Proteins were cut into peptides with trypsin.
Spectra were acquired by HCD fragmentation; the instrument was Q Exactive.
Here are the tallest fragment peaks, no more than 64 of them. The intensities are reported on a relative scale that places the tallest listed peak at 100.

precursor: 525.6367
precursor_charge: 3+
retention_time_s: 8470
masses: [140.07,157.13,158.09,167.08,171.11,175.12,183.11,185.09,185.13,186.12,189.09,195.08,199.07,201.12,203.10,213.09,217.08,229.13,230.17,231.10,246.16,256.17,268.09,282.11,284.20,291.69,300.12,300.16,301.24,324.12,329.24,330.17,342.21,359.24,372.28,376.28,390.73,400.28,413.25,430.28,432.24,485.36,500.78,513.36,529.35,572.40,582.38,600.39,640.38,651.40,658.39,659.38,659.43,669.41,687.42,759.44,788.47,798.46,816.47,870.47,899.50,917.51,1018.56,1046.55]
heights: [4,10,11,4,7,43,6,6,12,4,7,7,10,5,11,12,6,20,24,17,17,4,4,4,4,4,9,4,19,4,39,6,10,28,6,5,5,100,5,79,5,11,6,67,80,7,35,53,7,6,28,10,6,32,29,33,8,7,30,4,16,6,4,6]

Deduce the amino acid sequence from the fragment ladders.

Precursor m/z 525.6367, charge 3+, neutral mass 1573.888 Da.

Here is the y series, read from the C-terminus and starting from water plus a proton (19.018):
y1 175.12: +156.10 = R
y2 246.16: +71.04 = A
y3 359.24: +113.08 = L/I
y4 430.28: +71.04 = A
y5 529.35: +99.07 = V
y6 658.39: +129.04 = E
y7 759.44: +101.05 = T
Interval from the last y ion to the full peptide (MH+): 815.46 = a gap, left open

Series: b; read from: N-terminus; start: a proton (1.007):
b1 329.24: +328.23 = V with the terminal +229.16
b2 400.28: +71.04 = A
b3 513.36: +113.08 = L/I
b4 600.39: +87.03 = S
b5 687.42: +87.03 = S
b6 816.47: +129.05 = E
b7 917.51: +101.04 = T
b8 1046.55: +129.04 = E

The match is the peptide (tmt)-VALSSETEVALAR. Its calculated mass is 1573.888 Da. The ladders do not distinguish L from I.

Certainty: 99%
What each peak is:
  157.13 internal AL-CO
  158.09 y1-NH3+
  171.11 internal VA
  175.12 y1+
  183.11 internal LS-H2O
  185.13 internal AL
  189.09 internal SE-CO
  199.07 internal SE-H2O
  201.12 internal LS
  203.10 internal ET-CO
  213.09 internal ET-H2O
  217.08 internal SE
  229.13 y2-NH3+
  230.17 intact tag
  231.10 internal ET
  246.16 y2+
  256.17 internal ALA
  284.20 internal VAL
  300.16 internal EVA
  301.24 a1+
  329.24 b1+
  330.17 internal TEV
  342.21 y3-NH3+
  359.24 y3+
  372.28 a2+
  400.28 b2+
  413.25 y4-NH3+
  430.28 y4+
  485.36 a3+
  513.36 b3+
  529.35 y5+
  572.40 a4+
  582.38 b4-H2O+
  600.39 b4+
  640.38 y6-H2O+
  658.39 y6+
  659.43 a5+
  669.41 b5-H2O+
  687.42 b5+
  759.44 y7+
  788.47 a6+
  798.46 b6-H2O+
  816.47 b6+
  870.47 y8-H2O+
  899.50 b7-H2O+
  917.51 b7+
  1018.56 a8+
  1046.55 b8+